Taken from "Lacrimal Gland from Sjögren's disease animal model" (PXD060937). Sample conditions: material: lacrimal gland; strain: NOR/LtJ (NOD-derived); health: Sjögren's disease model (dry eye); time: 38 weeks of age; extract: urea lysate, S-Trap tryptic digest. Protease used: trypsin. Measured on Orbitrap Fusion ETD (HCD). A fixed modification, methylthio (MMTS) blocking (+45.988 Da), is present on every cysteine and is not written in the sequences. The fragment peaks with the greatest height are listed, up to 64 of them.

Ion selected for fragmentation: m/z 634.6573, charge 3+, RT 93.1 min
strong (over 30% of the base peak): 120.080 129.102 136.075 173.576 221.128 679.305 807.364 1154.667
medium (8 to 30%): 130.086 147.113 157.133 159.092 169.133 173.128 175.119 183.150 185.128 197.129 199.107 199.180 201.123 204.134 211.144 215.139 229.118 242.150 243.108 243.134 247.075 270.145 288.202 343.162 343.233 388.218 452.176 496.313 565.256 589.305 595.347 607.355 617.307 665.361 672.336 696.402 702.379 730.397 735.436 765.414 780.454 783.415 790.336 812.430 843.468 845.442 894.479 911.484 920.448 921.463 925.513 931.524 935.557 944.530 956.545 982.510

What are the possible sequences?
TPAILEASAGAIQNLCAGR [secure, 99%]

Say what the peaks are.
y1 175.119
y4 452.176
y5 565.256
y6 679.305
y7 807.364
y8 920.448
b2 199.107
b3 270.145
b5 496.313
b7 696.402
b8 783.415
b10 911.484
b11 982.510
y7-NH3 790.336
b6-H2O 607.355
b8-H2O 765.414
a3 242.150
PAILEA internal 595.347